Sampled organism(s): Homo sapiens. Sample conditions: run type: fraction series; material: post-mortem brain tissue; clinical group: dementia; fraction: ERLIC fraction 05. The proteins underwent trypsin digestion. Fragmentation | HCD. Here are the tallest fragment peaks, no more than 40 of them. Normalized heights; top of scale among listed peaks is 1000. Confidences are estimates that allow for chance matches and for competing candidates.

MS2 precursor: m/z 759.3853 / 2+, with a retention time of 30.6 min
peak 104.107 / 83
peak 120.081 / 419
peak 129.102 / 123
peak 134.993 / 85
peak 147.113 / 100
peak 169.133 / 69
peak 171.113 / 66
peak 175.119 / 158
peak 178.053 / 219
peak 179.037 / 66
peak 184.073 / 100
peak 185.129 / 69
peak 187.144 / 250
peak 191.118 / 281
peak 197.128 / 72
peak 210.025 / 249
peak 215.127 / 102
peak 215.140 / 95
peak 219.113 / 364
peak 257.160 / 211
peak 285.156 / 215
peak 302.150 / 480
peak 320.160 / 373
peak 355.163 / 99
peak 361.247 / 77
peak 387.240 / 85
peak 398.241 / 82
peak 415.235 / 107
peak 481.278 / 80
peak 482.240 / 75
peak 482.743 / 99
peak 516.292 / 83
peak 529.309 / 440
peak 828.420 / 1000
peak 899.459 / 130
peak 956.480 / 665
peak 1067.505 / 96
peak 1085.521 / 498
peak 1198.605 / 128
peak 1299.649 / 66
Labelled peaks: 120.081 -> imm F, 175.119 -> y1, 187.144 -> internal-TI-CO, 191.118 -> a2, 197.128 -> internal-TI-H2O, 215.140 -> internal-TI, 219.113 -> b2, 302.150 -> b3-H2O, 320.160 -> b3, 355.163 -> internal-Q[Deamidated]GAP, 415.235 -> b4-H2O, 529.309 -> y5, 828.420 -> y8, 899.459 -> y9, 956.480 -> y10, 1067.505 -> y11-H2O, 1085.521 -> y11, 1198.605 -> y12, 1299.649 -> y13
Match: AFTIQ[Deamidated]GAPSDSGPLR, 99%
Mods: deamidation on Q5
Theoretical neutral mass: 1516.7522 Da
Precursor error: +2.6 ppm
Measured neutral mass: 1516.756 Da
Order not shown by the fragments: A1-F2, P8-D10, S11-L14